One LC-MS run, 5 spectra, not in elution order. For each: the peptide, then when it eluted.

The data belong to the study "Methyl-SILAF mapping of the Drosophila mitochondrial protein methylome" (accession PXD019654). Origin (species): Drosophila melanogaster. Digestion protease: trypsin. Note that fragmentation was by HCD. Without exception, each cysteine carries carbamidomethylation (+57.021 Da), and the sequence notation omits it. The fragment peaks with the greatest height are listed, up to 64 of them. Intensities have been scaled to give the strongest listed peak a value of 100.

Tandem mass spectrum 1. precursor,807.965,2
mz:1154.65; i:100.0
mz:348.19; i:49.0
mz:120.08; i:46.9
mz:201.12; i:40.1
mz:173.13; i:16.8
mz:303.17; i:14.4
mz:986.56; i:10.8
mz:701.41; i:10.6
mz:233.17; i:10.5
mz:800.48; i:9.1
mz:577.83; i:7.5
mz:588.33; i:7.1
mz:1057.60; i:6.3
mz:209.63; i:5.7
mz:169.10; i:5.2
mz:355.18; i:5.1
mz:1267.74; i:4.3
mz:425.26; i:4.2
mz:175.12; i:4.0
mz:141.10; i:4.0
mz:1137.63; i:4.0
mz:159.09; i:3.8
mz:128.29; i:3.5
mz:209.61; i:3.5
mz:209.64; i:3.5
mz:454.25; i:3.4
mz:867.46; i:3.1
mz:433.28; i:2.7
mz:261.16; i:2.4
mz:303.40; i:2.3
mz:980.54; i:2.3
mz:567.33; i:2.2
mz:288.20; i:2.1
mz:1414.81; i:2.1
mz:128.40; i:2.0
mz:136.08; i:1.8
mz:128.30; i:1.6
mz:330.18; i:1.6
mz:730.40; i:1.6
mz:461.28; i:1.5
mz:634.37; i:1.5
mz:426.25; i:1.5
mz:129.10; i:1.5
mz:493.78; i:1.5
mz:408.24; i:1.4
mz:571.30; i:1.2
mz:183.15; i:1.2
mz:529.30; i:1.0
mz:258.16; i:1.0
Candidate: SLFIPAWVLYHIR (confidence 99%)
Matched peaks: imm. F (120.08), imm. Y (136.08), internal PA-CO (141.10), imm. W (159.09), internal PA (169.10), a2 (173.13), y1 (175.12), b2 (201.12), internal LF-CO (233.17), internal LF (261.16), y2 (288.20), b3-H2O (330.18), b3 (348.19), internal PAW (355.18), y3-NH3 (408.24), y3 (425.26), a4 (433.28), internal PAWV (454.25), b4 (461.28), y7^2 (493.78), y8^2 (529.30), internal PAWVL (567.33), y4-NH3 (571.30), y9^2 (577.83), y4 (588.33), y10^2 (634.37), y5 (701.41), internal PAWVLY (730.40), y6 (800.48), y7 (986.56), y8 (1057.60), y9-NH3 (1137.63), y9 (1154.65), y10 (1267.74), y11 (1414.81)
Retention time: 141.4 min

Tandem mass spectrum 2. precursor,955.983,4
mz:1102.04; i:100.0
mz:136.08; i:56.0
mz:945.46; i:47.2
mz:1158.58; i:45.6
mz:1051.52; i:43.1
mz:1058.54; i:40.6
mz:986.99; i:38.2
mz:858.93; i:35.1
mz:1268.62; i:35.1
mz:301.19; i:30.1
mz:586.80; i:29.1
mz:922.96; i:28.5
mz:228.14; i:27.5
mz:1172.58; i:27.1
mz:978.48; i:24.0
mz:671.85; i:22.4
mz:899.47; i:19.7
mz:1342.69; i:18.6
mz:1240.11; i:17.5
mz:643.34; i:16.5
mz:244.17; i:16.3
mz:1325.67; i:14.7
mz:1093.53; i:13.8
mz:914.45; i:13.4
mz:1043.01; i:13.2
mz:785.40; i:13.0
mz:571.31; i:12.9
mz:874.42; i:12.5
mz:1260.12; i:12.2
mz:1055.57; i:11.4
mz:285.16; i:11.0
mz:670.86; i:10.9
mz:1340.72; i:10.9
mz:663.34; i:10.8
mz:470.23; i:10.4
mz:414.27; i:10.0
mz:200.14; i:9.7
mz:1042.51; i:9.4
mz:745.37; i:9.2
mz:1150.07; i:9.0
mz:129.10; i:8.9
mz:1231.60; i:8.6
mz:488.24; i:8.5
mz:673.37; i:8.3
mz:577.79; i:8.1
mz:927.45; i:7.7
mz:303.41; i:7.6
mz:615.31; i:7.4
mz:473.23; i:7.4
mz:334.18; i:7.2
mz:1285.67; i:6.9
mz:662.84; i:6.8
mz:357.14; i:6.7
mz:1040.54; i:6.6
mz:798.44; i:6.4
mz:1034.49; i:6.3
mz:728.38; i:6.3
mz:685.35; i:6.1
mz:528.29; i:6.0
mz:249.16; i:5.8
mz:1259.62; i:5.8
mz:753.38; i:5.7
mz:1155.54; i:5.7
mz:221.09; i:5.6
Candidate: N(deam)GTTLKEEAINLGYLTEQQFNDWVRPEQMLGPK (confidence 95%)
Matched peaks: y1-H2O (129.10), imm. Y (136.08), internal IN-CO (200.14), internal GY (221.09), internal IN (228.14), y2 (244.17), internal NLG (285.16), y3 (301.19), internal LGY (334.18), b4-H2O (357.14), y4 (414.27), b5-H2O (470.23), b9^2 (473.23), b5 (488.24), y9^2 (528.29), b11-H2O^2 (577.79), b11^2 (586.80), b12^2 (643.34), b13-H2O^2 (662.84), b13-NH3^2 (663.34), y11^2 (670.86), b13^2 (671.85), y6 (673.37), y12^2 (728.38), b7 (745.37), b14^2 (753.38), y13^2 (785.40), y14^2 (858.93), b8 (874.42), y8 (899.47), y15-NH3^2 (914.45), y15^2 (922.96), b9-H2O (927.45), b9 (945.46), y16-NH3^2 (978.48), y16^2 (986.99), b10-H2O (1040.54), y17-H2O^2 (1042.51), y17-NH3^2 (1043.01), y17^2 (1051.52), y9 (1055.57), b10 (1058.54), y18-NH3^2 (1093.53), y18^2 (1102.04), y19-NH3^2 (1150.07), y19^2 (1158.58), b11 (1172.58), y20-NH3^2 (1231.60), y20^2 (1240.11), y21-H2O^2 (1259.62), y21-NH3^2 (1260.12), y21^2 (1268.62), b12 (1285.67), b13-NH3 (1325.67), y11 (1340.72), b13 (1342.69)
Retention time: 143.6 min

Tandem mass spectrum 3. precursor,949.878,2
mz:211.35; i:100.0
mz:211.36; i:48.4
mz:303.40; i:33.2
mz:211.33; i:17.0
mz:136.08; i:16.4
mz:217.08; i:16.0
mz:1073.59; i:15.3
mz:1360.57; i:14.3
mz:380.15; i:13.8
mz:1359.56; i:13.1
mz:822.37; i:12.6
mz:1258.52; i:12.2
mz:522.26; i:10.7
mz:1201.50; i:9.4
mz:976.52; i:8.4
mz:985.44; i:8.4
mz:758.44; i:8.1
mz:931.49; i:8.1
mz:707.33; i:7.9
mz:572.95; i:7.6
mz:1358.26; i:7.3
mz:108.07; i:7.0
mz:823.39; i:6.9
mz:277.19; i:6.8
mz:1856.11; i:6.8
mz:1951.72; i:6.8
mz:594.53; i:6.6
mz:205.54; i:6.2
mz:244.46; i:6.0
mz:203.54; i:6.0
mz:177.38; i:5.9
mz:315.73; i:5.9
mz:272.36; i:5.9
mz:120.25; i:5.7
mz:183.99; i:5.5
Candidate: SEYCTGSEYDNASSSGGK (confidence 99%)
Matched peaks: imm. Y (136.08), b2 (217.08), b3 (380.15), y6 (522.26), y8 (707.33), y9 (822.37), y10 (985.44), y12 (1201.50), y13 (1258.52), y14 (1359.56), y14 M+1 (1360.57)
Retention time: 55.3 min

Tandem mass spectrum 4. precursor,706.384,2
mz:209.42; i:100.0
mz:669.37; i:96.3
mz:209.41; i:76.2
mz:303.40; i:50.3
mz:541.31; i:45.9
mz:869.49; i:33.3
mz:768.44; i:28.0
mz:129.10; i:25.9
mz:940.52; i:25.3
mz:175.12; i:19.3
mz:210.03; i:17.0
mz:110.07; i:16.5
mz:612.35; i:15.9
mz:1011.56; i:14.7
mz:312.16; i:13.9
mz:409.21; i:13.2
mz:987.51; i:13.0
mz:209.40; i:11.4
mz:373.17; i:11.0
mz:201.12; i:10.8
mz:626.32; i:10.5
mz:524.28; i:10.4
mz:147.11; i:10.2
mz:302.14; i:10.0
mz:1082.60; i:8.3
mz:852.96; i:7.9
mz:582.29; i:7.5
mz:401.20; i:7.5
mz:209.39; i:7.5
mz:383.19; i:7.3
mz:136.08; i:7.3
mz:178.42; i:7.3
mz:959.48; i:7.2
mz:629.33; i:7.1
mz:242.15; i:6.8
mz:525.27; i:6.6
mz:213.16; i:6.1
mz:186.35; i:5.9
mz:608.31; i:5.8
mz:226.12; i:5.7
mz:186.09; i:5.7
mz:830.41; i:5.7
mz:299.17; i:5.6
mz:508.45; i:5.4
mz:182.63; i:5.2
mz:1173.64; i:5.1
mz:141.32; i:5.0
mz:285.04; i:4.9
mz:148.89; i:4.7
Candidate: VTEAAATVGAPPATR (confidence 99%)
Matched peaks: y1 (175.12), b2 (201.12), internal GAP (226.12), internal TEA (302.14), b3-H2O (312.16), internal TEAA (373.17), b4-H2O (383.19), b4 (401.20), y5-NH3 (524.28), b6-H2O (525.27), y5 (541.31), y6 (612.35), b7-H2O (626.32), y7 (669.37), y8 (768.44), y9 (869.49), y10 (940.52), y11 (1011.56), y12 (1082.60)
Retention time: 61.3 min

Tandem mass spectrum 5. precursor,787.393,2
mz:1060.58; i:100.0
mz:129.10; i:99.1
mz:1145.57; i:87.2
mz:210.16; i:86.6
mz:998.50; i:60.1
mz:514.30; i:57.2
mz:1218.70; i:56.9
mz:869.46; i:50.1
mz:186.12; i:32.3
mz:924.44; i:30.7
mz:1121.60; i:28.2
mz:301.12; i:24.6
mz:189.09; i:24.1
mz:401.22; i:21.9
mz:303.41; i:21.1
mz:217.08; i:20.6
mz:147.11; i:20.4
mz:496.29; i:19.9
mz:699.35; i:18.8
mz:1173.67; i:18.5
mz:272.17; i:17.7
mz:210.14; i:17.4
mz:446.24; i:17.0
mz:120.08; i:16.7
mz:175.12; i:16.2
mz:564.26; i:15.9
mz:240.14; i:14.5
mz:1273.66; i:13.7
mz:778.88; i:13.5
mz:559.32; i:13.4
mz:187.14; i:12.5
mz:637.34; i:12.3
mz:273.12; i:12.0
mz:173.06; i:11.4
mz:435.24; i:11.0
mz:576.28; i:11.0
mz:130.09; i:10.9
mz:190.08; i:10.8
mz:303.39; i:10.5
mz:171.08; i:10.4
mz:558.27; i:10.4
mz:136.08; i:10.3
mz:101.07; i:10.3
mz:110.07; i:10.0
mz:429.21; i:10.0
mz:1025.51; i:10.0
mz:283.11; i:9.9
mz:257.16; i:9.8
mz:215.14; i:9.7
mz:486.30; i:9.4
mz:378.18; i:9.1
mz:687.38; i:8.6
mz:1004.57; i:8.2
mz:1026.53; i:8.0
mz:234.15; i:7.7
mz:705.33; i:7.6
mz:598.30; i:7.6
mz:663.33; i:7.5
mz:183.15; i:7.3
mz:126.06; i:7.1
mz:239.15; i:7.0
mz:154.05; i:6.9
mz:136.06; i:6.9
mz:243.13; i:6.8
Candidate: N(deam)GQKFEGITYYPR (confidence 98%)
Matched peaks: imm. Q (101.07), imm. F (120.08), imm. Y (136.08), b2 (173.06), y1 (175.12), y2 (272.17), a3 (273.12), b3-H2O (283.11), b3 (301.12), a4 (401.22), b4 (429.21), y3 (435.24), b5-H2O (558.27), b5 (576.28), y4 (598.30), y10^2 (637.34), y5 (699.35), b6 (705.33), precursor-NH3^2 (778.88), y7 (869.46), y8 (998.50), y9 (1145.57), y10 (1273.66)
Retention time: 92.2 min